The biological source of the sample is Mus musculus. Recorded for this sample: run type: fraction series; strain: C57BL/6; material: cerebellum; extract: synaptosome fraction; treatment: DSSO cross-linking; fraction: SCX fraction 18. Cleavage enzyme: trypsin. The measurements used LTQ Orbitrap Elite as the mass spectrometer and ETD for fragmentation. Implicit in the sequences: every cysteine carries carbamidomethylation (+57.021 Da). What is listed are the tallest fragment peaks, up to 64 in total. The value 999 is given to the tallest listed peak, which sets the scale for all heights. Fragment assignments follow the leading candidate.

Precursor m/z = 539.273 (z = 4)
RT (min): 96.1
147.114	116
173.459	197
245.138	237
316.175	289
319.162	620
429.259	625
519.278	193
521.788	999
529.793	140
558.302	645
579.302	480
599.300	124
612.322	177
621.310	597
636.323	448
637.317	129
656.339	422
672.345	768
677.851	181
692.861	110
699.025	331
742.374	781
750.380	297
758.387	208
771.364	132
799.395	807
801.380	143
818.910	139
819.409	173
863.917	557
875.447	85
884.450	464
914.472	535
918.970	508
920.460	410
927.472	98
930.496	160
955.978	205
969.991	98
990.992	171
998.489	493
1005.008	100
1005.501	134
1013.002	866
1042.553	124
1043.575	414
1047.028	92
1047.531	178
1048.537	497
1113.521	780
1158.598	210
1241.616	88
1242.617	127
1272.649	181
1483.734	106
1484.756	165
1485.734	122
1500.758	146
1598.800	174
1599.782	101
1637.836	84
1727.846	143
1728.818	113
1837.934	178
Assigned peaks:
* 147.114 = y1
* 930.496 = y8
* 245.138 = z2
* 316.175 = z3
* 429.259 = z4
* 558.302 = z5
* 672.345 = z6
* 801.380 = z7
* 914.472 = z8
* 521.788 = z9(2+)
* 579.302 = z10(2+)
* 636.323 = z11(2+)
* 692.861 = z12(2+)
* 750.380 = z13(2+)
* 818.910 = z14(2+)
* 875.447 = z15(2+)
* 918.970 = z16(2+)
* 1005.008 = z18(2+)
* 319.162 = c3
* 519.278 = c5
* 656.339 = c6
* 771.364 = c7
* 884.450 = c8
* 998.489 = c9
* 1113.521 = c10
* 1241.616 = c11
* 621.310 = c11(2+)
* 677.851 = c12(2+)
* 1483.734 = c13
* 742.374 = c13(2+)
* 799.395 = c14(2+)
* 863.917 = c15(2+)
* 920.460 = c16(2+)
* 955.978 = c17(2+)
* 1013.002 = c18(2+)
* 1043.575 = z9+1
* 1158.598 = z10+1
* 1272.649 = z11+1
* 1500.758 = z13+1
* 1837.934 = z16+1
* 819.409 = z14(2+) M+1
* 1005.501 = z18(2+) M+1
* 1242.617 = c11 M+1
Sequence: EATSIHDLNDKLENELANK, 99%
PTMs: none; Chemical formula: C90H148N26O35; Calculated monoisotopic mass: 2153.0600 Da; Explained intensity: 82%; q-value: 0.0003; Stretches of unproven order: A2-T3